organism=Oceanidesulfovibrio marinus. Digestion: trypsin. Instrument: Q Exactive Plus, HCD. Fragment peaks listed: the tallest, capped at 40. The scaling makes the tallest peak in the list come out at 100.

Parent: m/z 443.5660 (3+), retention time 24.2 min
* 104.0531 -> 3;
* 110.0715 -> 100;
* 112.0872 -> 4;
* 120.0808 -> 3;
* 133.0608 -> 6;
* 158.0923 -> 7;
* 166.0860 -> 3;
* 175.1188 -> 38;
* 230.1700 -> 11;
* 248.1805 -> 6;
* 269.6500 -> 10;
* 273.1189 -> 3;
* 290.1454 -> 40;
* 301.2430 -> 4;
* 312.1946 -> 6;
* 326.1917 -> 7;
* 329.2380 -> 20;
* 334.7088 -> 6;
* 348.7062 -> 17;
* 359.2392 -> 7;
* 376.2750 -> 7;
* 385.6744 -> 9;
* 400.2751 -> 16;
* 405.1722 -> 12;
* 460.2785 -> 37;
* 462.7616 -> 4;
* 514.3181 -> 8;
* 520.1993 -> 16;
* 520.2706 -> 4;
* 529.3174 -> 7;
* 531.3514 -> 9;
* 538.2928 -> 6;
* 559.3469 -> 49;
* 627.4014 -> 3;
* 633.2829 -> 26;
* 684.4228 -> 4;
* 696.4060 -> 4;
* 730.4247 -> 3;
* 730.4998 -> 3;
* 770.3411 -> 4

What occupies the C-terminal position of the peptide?
R, that is, arginine.

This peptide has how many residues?
Length: 9 residues.

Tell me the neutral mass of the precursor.
Take the m/z, subtract 1.00728, multiply what remains by 3, and you get 1327.676 Da.

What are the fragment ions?
  175.1188 y1 +R
  290.1454 y2 +D
  405.1722 y3 +D
  520.1993 y4 +D
  633.2829 y5 +L
  770.3411 y6 +H
  385.6744 y6++
  329.2380 b1 +[TMT6plex]-V
  460.2785 b2 +M
  559.3469 b3 +V
  696.4060 b4 +H
  348.7062 b4++
  462.7616 b6++ +LD
  520.2706 b7++ +D
  158.0923 y1-NH3
  273.1189 y2-NH3
  301.2430 a1
  531.3514 a3
  104.0531 imm(M)
  110.0715 imm(H)
  112.0872 imm(R-NH3)
  230.1700 tag ion

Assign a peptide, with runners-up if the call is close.
[TMT6plex]-VMVHLDDDR
Probability: 99%

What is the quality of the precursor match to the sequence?
By calculation the m/z is 443.5659, which means an error of +0.3 ppm.

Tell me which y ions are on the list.
y1, y2, y3, y4, y5 and y6.

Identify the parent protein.
Ferrous iron transport protein A (E8L03_08720, A0ABX6NEL6), residues 78 to 86 (not unique: other genes encoding it, 1).